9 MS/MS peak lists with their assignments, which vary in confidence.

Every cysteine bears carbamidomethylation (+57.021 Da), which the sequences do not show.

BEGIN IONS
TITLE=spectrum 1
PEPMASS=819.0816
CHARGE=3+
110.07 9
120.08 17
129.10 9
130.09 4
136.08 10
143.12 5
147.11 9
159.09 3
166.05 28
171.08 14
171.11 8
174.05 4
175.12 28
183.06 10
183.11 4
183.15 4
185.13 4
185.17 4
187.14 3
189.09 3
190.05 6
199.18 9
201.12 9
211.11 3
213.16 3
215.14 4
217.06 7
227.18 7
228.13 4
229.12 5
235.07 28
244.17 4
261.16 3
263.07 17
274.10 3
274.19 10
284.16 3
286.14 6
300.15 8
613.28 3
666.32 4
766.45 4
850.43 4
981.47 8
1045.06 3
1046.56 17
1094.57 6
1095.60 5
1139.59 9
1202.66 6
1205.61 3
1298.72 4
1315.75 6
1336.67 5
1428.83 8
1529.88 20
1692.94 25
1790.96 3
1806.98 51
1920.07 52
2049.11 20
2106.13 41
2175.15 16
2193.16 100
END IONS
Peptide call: N[+0.9840]M[+15.9949]SGELNYTIIRPAIVYGVGDR (confident, 98%)
Chemical formula: C107H171N29O35S
Calculated monoisotopic mass: 2454.2213 Da
Mass error: +0.7 ppm
Share of listed intensity explained: 68%
Fragment ions:
136.08,Imm-Y
175.12,y1
185.13,internal AI
185.17,internal IV-CO
187.14,internal TI-CO
199.18,internal II-CO
213.16,internal IV
215.14,internal TI
227.18,internal II
228.13,internal LN
235.07,a2
263.07,b2
274.10,internal SGE
300.15,internal GEL
666.32,y6
1045.06,y19-NH3 2+
1046.56,y10
1202.66,y11
1298.72,y12-NH3
1315.75,y12
1428.83,y13
1529.88,y14
1692.94,y15
1806.98,y16
1920.07,y17
2049.11,y18
2106.13,y19
2175.15,y20-H2O
2193.16,y20

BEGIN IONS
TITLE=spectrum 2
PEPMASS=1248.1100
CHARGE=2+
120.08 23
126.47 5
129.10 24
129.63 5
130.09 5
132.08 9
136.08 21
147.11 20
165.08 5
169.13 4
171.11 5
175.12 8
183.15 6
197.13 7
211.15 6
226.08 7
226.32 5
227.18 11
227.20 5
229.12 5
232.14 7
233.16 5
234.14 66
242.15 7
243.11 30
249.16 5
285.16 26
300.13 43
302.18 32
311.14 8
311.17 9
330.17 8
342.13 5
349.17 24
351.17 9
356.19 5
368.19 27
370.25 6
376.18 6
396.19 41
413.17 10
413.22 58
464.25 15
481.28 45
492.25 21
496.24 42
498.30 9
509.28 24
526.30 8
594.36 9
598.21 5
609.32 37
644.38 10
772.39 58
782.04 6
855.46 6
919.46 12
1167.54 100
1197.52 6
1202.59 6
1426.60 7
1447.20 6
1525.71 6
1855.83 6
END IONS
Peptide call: LGNQLLTDLVDDNYFYLFDSK isolated at M+2 (possible, 60%); LGNQLLTDLVDDN[+0.9840]YFYLFDSK isolated at M+1 (possible, 40%)
Deamidation and a 13C precursor both add about 1 Da.
Fragment ions (best match):
120.08,Imm-F
129.10,y1-H2O
130.09,y1-NH3
136.08,Imm-Y
147.11,y1
171.11,b2
227.18,internal LL
229.12,internal DL
234.14,y2
242.15,internal QL
243.11,internal NQ
285.16,b3
300.13,internal GNQ
311.14,internal YF
330.17,internal LTD
349.17,y3
356.19,internal NQL
376.18,internal LFD
396.19,b4-NH3
413.22,b4
496.24,y4
498.30,a5
509.28,b5-NH3
526.30,b5
609.32,y5
772.39,y6
855.46,b8
919.46,y7
1426.60,y11

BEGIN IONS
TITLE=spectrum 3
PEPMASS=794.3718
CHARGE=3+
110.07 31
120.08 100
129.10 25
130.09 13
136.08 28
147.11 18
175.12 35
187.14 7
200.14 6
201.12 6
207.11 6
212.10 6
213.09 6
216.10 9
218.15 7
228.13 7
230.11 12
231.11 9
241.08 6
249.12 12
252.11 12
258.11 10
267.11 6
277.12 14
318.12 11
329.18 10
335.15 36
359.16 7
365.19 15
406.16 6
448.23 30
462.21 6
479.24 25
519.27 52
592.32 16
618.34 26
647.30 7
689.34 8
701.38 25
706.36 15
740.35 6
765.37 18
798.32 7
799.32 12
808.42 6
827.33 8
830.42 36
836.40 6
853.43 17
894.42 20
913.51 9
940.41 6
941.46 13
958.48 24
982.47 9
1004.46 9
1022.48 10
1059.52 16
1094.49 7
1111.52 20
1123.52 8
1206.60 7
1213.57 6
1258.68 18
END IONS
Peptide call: INHNINFEEFTQEM[+15.9949]VAICR (confident, 99%)
Chemical formula: C102H157N29O33S2
Calculated monoisotopic mass: 2380.0940 Da
Mass error: -0.2 ppm
Share of listed intensity explained: 74%
Fragment ions:
110.07,Imm-H
120.08,Imm-F
175.12,y1
200.14,a2
212.10,internal TQ-H2O
228.13,b2
230.11,internal TQ
231.11,b4-H2O 2+
249.12,internal FT
252.11,internal NH
258.11,internal QE
277.12,internal FE
318.12,y2-NH3
335.15,y2
359.16,internal TQE
365.19,b3
406.16,internal FEE
448.23,y3
462.21,b4-NH3
479.24,b4
519.27,y4
592.32,b5
618.34,y5
689.34,b6-NH3
701.38,y6-CH4SO
706.36,b6
765.37,y6
830.42,y7-CH4SO
836.40,b7-NH3
853.43,b7
894.42,y7
958.48,y8-CH4SO
982.47,b8
1004.46,y8-H2O
1022.48,y8
1059.52,y9-CH4SO
1094.49,b9-NH3
1111.52,b9
1123.52,y9

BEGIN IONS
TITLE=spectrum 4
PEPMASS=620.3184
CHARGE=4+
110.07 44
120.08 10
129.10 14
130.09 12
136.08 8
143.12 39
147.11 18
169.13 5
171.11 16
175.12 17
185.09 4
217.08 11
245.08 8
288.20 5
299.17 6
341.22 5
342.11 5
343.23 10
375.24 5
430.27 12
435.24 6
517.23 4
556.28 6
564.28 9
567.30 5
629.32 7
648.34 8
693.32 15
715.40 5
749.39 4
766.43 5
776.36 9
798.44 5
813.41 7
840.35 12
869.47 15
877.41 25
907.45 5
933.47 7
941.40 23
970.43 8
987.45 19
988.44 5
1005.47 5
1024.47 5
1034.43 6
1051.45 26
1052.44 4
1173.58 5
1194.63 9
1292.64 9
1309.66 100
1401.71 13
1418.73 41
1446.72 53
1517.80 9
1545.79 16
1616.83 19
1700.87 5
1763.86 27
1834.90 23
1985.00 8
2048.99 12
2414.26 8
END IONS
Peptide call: RRPLNEVNTNDHVAM[+15.9949]AVDSPVK (confident, 99%)
Chemical formula: C103H172N34O35S
Calculated monoisotopic mass: 2477.2445 Da
Mass error: -0.0 ppm
Share of listed intensity explained: 63%
Fragment ions:
110.07,Imm-H
129.10,y1-H2O
130.09,y1-NH3
143.12,internal VA-CO
147.11,y1
171.11,internal VA
175.12,b4 3+
185.09,internal SP
343.23,y3
430.27,y4
715.40,y7
766.43,b6
798.44,y8-CH4SO
869.47,y9-CH4SO
933.47,y9
1194.63,b10
1292.64,b11-NH3
1309.66,b11
1418.73,a12
1446.72,b12
1517.80,a13
1545.79,b13
1616.83,b14
1763.86,b15
1834.90,b16
1985.00,b18-CH4SO
2048.99,b18

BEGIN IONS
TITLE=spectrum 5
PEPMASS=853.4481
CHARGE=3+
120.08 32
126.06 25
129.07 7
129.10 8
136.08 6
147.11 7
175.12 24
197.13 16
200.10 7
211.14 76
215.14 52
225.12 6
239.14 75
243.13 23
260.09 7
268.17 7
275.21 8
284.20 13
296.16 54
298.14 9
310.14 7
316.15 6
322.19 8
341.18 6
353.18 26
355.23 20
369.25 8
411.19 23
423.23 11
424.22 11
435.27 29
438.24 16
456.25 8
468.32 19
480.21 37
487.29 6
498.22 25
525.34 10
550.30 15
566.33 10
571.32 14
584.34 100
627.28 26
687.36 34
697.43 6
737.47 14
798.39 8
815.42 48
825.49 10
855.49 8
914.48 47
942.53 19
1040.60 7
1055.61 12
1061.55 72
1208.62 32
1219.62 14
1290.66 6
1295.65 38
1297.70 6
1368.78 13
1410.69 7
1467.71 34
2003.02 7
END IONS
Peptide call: ELAGALDCGTSLAELLSSALPPDKK isolated at M+2 (probable, 90%)
Chemical formula: C110H186N28O39S
Calculated monoisotopic mass: 2555.3153 Da
Share of listed intensity explained: 30%
Fragment ions:
129.10,y1-H2O
147.11,y1
200.10,internal AGA
215.14,a2
225.12,b2-H2O
243.13,b2
275.21,y2
296.16,b3-H2O
310.14,internal PPD
341.18,internal PDK
353.18,b4-H2O
424.22,b5-H2O
438.24,internal PPDK
487.29,y4
566.33,y5-H2O
584.34,y5
697.43,y6
855.49,y8
942.53,y9
1055.61,y10
1368.78,y13

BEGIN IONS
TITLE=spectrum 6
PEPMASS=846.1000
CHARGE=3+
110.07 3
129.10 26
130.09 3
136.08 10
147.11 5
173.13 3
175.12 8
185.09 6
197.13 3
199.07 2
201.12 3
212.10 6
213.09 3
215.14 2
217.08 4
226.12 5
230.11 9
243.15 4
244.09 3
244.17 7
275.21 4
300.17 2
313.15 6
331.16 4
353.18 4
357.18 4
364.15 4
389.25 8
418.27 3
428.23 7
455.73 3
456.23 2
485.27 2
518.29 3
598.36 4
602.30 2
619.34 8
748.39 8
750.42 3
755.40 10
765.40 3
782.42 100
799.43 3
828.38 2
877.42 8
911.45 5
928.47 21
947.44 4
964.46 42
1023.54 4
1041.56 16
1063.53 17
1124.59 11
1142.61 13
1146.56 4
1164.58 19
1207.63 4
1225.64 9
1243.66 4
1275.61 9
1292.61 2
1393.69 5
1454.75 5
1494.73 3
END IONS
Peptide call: KLNELNSELTTQTVSEETENKK isolated at M+1 (confident, 98%)
Chemical formula: C105H179N29O43
Calculated monoisotopic mass: 2534.2712 Da
Share of listed intensity explained: 63%
Fragment ions:
129.10,y1-H2O
130.09,y1-NH3
147.11,y1
173.13,internal TV-CO
197.13,internal LT-H2O
199.07,internal SE-H2O
201.12,internal TV
212.10,internal TQ-H2O
215.14,internal LT
217.08,internal SE
230.11,internal TQ
243.15,internal NK
244.09,internal NE
275.21,y2
313.15,internal TTQ-H2O
331.16,internal TTQ
357.18,internal LNE
389.25,y3
455.73,b8-H2O 2+
456.23,b8-NH3 2+
485.27,b4
518.29,y4
598.36,b5
619.34,y5
748.39,y6
799.43,b7
877.42,y7
911.45,b8-NH3
928.47,b8
947.44,y8-NH3
964.46,y8
1023.54,b9-H2O
1041.56,b9
1063.53,y9
1124.59,b10-H2O
1142.61,b10
1146.56,y10-H2O
1164.58,y10
1225.64,b11-H2O
1243.66,b11
1275.61,y11-NH3
1393.69,y12
1454.75,b13-H2O
1494.73,y13

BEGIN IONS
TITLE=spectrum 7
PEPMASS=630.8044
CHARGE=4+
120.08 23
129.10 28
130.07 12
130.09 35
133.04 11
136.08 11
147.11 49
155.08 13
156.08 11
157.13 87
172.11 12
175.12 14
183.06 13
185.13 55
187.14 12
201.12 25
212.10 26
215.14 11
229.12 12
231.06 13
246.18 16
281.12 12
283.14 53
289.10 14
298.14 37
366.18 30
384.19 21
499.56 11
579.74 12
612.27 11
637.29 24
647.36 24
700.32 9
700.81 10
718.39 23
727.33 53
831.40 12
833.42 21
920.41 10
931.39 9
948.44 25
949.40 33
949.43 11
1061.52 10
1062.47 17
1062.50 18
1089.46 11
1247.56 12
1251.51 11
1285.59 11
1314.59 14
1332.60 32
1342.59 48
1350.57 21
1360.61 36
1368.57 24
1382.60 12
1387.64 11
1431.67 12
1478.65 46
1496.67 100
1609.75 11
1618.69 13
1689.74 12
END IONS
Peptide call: no peptide assigned

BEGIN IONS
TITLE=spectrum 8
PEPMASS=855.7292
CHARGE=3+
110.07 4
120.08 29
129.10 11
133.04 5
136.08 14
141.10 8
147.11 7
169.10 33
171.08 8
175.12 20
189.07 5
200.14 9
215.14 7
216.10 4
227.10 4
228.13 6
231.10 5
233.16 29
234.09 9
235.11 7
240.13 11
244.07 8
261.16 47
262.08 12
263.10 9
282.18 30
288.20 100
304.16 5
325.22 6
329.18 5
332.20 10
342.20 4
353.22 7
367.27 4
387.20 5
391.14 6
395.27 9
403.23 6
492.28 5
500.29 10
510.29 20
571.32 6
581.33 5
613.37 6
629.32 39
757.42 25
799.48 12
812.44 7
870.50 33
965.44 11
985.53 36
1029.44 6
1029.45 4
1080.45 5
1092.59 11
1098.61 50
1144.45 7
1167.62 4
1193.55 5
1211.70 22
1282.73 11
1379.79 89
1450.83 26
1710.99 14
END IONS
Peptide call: CTFNITELTNLLDGGPHM[+15.9949]TEER isolated at M+1 (unlikely, 35%); CTFNITELTN[+0.9840]LLDGGPHM[+15.9949]TEER (unlikely, 20%)
Deamidation and a 13C precursor both add about 1 Da.
Fragment ions (best match):
110.07,Imm-H
120.08,Imm-F
133.04,a1
175.12,y1
234.09,a2
244.07,b2-H2O
262.08,b2
304.16,y2
391.14,b3-H2O
965.44,y9-CH4SO
1029.45,y9
1193.55,y11-CH4SO

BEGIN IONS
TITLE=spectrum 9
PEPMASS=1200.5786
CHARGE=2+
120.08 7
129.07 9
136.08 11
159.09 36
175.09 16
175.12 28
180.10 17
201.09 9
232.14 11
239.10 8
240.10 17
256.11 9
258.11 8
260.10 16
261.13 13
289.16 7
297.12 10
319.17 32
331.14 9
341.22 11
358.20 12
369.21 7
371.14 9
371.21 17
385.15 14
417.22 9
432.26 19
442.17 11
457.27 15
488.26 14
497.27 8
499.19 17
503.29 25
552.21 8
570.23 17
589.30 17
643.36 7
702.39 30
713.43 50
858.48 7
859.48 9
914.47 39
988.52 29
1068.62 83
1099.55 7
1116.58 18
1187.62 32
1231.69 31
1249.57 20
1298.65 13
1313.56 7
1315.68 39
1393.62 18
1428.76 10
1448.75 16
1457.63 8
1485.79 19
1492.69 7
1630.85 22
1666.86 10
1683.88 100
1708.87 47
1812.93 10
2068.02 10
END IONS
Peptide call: IM[+15.9949]NDNSPYSEYPLGVLTAQNR isolated at M+2 (probable, 95%)
Chemical formula: C103H160N28O36S
Calculated monoisotopic mass: 2397.1271 Da
Share of listed intensity explained: 22%
Fragment ions:
136.08,Imm-Y
175.12,y1
261.13,b2
289.16,y2
417.22,y3
488.26,y4
589.30,y5
702.39,y6
858.48,y8
859.48,y8 iso1
1068.62,y10
1231.69,y11

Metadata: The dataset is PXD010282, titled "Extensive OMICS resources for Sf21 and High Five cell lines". Organisms in this study: Spodoptera frugiperda and Trichoplusia ni. Digestion was done with trypsin. Fragments with a clear isotope pattern were recalculated as singly charged ions.